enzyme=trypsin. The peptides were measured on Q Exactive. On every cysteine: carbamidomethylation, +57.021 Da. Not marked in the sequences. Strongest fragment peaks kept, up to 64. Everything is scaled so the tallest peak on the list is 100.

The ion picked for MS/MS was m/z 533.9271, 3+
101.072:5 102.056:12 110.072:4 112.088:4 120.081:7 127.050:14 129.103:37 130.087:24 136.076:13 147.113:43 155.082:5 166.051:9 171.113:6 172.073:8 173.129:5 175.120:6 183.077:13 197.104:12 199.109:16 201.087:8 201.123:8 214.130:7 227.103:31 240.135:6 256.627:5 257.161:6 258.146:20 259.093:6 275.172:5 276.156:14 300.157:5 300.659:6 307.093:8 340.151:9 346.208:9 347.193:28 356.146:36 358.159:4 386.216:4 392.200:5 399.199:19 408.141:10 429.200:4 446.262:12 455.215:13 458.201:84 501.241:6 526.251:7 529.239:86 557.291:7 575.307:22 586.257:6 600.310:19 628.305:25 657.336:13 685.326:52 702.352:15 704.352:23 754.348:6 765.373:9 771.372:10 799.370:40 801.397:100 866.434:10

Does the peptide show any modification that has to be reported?
None.

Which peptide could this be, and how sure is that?
1) GREDAVGNPEEVAEK 0.99

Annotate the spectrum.
102.056 immonium E, 112.088 immonium R-NH3, 129.103 y_1-H2O, 130.087 y_1-NH3, 147.113 y_1, 171.113 int(AV), 172.073 int(GN), 183.077 int(AE-H2O), 197.104 b_2-NH3, 199.109 int(PE-CO), 201.087 int(AE), 214.130 b_2, 227.103 int(PE), 258.146 y_2-H2O, 259.093 int(EE), 276.156 y_2, 300.157 int(EVA), 340.151 int(EEV-H2O), 347.193 y_3, 356.146 int(PEE), 358.159 int(EEV), 392.200 y_7-H2O 2+, 429.200 int(EEVA), 446.262 y_4, 455.215 int(PEEV), 458.201 b_4, 501.241 a_5, 526.251 int(PEEVA), 529.239 b_5, 557.291 y_5-H2O, 575.307 y_5, 600.310 a_6, 628.305 b_6, 657.336 a_7, 685.326 b_7, 704.352 y_6, 771.372 a_8, 799.370 b_8, 801.397 y_7

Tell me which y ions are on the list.
y1, y2, y3, y4, y5, y6 and y7.

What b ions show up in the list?
b2, b4, b5, b6, b7 and b8.

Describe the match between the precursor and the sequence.
The theoretical m/z is 533.9252, which gives an error of +3.6 ppm.

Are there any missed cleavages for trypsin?
The number of missed sites is 1: after R2.